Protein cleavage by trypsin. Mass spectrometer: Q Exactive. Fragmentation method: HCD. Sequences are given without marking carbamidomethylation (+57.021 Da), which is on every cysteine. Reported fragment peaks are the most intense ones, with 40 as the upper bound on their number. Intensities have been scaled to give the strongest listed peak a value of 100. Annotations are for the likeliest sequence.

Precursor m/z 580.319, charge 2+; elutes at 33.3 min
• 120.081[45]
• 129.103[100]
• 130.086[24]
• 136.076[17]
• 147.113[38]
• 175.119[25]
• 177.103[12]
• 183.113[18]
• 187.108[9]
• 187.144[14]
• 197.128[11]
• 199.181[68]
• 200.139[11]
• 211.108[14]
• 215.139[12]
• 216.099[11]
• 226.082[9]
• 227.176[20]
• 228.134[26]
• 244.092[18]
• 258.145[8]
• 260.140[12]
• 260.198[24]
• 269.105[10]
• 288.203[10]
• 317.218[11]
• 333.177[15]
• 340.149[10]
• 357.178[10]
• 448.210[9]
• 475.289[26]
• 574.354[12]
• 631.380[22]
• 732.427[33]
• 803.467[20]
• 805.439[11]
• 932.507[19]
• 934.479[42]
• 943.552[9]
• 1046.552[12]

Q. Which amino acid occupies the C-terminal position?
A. Lysine, written K.

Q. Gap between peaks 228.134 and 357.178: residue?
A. The residue matching the gap of 129.044 is glutamate (E), residue mass 129.043.

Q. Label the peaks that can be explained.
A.
y1-H2O 129.103
y1-NH3 130.086
y1 147.113
a2 200.139
b2-NH3 211.108
b2 228.134
internal TGV 258.145
y2 260.198
b3-NH3 340.149
b3 357.178
y4 475.289
y5 574.354
y6 631.380
y7 732.427
y8 803.467
y9 932.507
y10 1046.552

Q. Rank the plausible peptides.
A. INEATGVSQLK (confident, 99%)

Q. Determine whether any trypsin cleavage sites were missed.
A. Count: 0.